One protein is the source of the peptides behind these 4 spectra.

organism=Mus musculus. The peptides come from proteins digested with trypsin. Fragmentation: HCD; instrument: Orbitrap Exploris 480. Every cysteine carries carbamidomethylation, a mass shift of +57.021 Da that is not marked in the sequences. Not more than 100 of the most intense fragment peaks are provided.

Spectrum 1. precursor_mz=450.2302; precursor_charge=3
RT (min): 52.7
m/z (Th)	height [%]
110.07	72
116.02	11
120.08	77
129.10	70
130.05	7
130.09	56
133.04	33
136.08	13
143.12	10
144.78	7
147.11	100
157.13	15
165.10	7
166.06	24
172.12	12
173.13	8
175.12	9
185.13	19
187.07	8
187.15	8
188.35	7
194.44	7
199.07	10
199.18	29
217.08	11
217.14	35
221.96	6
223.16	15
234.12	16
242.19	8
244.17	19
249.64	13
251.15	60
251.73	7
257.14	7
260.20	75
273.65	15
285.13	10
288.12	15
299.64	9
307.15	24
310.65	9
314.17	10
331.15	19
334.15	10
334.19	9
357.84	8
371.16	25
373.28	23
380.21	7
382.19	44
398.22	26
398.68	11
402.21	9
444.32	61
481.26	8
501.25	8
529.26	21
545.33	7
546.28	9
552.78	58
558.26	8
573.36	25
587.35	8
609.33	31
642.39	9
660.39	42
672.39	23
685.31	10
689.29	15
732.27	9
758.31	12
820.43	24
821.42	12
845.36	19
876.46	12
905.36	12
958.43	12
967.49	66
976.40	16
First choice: MIHFCSEALLK (confident)
Explained peaks: 110.07 = immonium H, 120.08 = immonium F, 129.10 = y1-H2O, 130.09 = y1-NH3, 133.04 = immonium C(cam), 147.11 = y1, 157.13 = int(AL-CO), 185.13 = int(AL), 187.15 = y3++, 199.07 = int(SE-H2O), 217.08 = int(SE), 217.14 = a2, 223.16 = int(IH-CO), 242.19 = y2-H2O, 251.15 = int(IH), 257.14 = int(HF-CO), 260.20 = y2, 285.13 = int(HF), 288.12 = int(SEA), 314.17 = int(EAL), 373.28 = y3, 382.19 = b3, 398.22 = int(IHF), 444.32 = y4, 529.26 = b4, 552.78 = y9++, 573.36 = y5, 609.33 = y10++, 642.39 = y6-H2O, 660.39 = y6, 689.29 = b5, 758.31 = b6-H2O, 820.43 = y7, 905.36 = b7, 967.49 = y8, 976.40 = b8

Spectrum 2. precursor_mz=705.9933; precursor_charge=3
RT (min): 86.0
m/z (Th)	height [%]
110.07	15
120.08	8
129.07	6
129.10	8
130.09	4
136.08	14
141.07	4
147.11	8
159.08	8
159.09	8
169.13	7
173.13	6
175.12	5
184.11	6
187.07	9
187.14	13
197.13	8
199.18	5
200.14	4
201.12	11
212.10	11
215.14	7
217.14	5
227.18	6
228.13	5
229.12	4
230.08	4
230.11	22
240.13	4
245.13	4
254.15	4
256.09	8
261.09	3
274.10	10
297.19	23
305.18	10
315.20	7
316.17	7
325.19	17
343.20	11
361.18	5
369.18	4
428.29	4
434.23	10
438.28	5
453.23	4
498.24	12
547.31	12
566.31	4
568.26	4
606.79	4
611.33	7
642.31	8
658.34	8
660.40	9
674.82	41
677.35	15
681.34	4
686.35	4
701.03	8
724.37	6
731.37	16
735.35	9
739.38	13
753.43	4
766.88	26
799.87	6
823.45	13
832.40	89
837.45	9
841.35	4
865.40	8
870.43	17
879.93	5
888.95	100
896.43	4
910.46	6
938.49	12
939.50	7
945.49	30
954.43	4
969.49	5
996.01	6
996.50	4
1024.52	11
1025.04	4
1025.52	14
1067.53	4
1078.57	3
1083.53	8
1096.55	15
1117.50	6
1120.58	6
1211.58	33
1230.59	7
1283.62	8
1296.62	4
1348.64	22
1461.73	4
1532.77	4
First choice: GESLMEWAENVMQIHADR (confident)
Explained peaks: 110.07 = immonium H, 159.08 = a2, 159.09 = immonium W, 175.12 = y1, 187.07 = b2, 256.09 = b3-H2O, 274.10 = b3, 361.18 = y3, 369.18 = b4-H2O, 498.24 = y4, 606.79 = y10++, 611.33 = y5, 642.31 = y11++, 735.35 = y12++, 739.38 = y6, 799.87 = y13++, 865.40 = y14++, 870.43 = y7, 969.49 = y8, 1083.53 = y9, 1283.62 = y11

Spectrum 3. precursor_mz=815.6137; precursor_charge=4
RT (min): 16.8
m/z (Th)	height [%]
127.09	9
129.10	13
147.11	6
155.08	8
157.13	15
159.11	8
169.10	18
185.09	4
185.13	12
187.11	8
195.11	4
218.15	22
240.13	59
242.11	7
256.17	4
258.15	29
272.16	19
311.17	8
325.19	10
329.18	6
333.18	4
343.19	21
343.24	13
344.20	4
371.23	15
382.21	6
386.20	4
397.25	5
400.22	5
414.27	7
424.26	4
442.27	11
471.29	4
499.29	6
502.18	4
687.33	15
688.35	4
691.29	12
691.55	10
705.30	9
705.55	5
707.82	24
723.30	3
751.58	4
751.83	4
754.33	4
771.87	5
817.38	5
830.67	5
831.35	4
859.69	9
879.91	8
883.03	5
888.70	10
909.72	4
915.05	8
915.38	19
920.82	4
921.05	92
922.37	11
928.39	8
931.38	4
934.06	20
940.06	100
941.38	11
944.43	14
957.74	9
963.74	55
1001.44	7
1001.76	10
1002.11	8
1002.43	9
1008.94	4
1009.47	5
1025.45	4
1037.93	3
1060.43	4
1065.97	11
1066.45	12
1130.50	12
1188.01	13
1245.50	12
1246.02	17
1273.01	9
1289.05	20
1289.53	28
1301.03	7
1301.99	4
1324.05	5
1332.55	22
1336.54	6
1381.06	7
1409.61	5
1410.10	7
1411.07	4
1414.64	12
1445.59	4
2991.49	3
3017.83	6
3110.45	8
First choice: VSALAGPSSDDENEEESKPEKEDEPQEDAK (confident)
Explained peaks: 127.09 = int(GP-CO), 129.10 = y1-H2O, 147.11 = y1, 155.08 = int(GP), 157.13 = int(AL-CO), 159.11 = a2, 169.10 = b2-H2O, 185.09 = int(PS), 185.13 = int(AL), 187.11 = b2, 218.15 = y2, 240.13 = b3-H2O, 242.11 = int(GPS), 256.17 = int(ALA), 258.15 = b3, 272.16 = int(SAL), 333.18 = y3, 343.24 = a4, 371.23 = b4, 414.27 = a5, 424.26 = b5-H2O, 442.27 = b5, 471.29 = a6, 499.29 = b6, 687.33 = y6, 707.82 = y12++, 771.87 = y13++, 830.67 = y21+++, 859.69 = y22+++, 879.91 = y15++, 888.70 = y23+++, 921.05 = y24+++, 940.06 = y25+++, 944.43 = y16++, 963.74 = y26+++, 1001.44 = y27+++, 1008.94 = y17++, 1065.97 = y18++, 1130.50 = y19++, 1188.01 = y20++, 1289.05 = y22++, 1324.05 = y23-NH3++, 1332.55 = y23++, 1381.06 = y24++, 1414.64 = y12

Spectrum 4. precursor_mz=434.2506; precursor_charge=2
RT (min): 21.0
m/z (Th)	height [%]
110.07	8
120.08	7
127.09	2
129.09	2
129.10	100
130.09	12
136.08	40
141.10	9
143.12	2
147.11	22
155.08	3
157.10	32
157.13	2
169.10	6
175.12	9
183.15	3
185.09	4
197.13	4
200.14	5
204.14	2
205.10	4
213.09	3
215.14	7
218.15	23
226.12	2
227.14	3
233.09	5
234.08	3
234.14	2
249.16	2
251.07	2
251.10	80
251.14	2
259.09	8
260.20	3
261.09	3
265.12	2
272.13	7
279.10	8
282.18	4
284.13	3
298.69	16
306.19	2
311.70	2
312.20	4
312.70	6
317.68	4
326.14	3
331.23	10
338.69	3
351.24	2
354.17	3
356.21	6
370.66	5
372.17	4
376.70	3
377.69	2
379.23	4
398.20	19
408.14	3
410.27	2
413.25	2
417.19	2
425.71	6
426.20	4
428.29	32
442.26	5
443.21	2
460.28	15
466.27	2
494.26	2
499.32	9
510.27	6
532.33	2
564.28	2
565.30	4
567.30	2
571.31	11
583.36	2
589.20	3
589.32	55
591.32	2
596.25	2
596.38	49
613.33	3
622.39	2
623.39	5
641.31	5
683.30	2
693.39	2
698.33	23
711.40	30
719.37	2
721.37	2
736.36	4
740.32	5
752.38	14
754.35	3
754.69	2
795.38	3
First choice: GVDPAPLAK (confident)
Explained peaks: 129.10 = a2, 130.09 = y1-NH3, 147.11 = y1, 157.10 = b2, 200.14 = y2-H2O, 218.15 = y2, 272.13 = b3, 282.18 = int(APL), 284.13 = int(DPA), 298.69 = y6++, 331.23 = y3, 356.21 = y7++, 379.23 = int(PAPL), 410.27 = y4-H2O, 428.29 = y4, 499.32 = y5, 596.38 = y6, 693.39 = y7-H2O, 711.40 = y7

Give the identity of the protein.
E3 ubiquitin-protein ligase HECTD1 (Hectd1, Q69ZR2).